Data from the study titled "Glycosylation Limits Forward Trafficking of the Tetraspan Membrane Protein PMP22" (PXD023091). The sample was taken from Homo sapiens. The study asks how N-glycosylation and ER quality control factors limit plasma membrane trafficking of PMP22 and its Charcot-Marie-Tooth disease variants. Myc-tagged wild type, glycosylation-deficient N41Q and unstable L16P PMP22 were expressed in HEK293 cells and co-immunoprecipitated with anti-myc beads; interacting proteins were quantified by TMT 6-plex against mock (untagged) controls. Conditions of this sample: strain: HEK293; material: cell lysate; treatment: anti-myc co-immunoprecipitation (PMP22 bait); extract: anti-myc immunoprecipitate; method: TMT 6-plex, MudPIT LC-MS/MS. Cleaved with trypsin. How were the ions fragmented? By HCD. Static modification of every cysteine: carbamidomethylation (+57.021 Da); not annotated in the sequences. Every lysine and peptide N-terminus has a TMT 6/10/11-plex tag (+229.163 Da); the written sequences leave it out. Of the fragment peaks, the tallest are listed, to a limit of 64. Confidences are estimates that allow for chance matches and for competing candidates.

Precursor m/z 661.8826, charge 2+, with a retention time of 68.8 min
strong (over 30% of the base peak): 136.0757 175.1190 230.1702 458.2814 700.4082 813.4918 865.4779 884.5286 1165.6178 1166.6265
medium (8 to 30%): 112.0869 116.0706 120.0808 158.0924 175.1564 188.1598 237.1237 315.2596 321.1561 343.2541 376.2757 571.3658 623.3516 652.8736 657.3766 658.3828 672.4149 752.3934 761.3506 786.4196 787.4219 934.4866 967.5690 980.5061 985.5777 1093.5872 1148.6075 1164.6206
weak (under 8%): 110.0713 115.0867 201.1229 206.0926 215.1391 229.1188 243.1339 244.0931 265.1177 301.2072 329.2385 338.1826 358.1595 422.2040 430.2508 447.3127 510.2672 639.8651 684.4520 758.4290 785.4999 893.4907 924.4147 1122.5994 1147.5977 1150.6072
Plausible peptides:
1. LDIEIATYR (0.50)
2. LDLEIATYR (0.50)
Measured neutral mass: 1321.751 Da
Explained peaks under the best match: imm. R-NH3 = 112.0869, imm. Y = 136.0757, y1-NH3 = 158.0924, y1 = 175.1190, DI-CO internal = 201.1229, IE-CO internal = 215.1391, DI internal = 229.1188, whole tag = 230.1702, TY-CO internal = 237.1237, IE internal = 243.1339, TY internal = 265.1177, a1 = 315.2596, y2-NH3 = 321.1561, y2 = 338.1826, b1 = 343.2541, DIE internal = 358.1595, y3-NH3 = 422.2040, b2 = 458.2814, y4 = 510.2672, b3 = 571.3658, y5 = 623.3516, prec-H2O 2+ = 652.8736, a4 = 672.4149, b4 = 700.4082, y6 = 752.3934, a5 = 785.4999, b5 = 813.4918, y7 = 865.4779, b6 = 884.5286, b7-H2O = 967.5690, y8 = 980.5061, b7 = 985.5777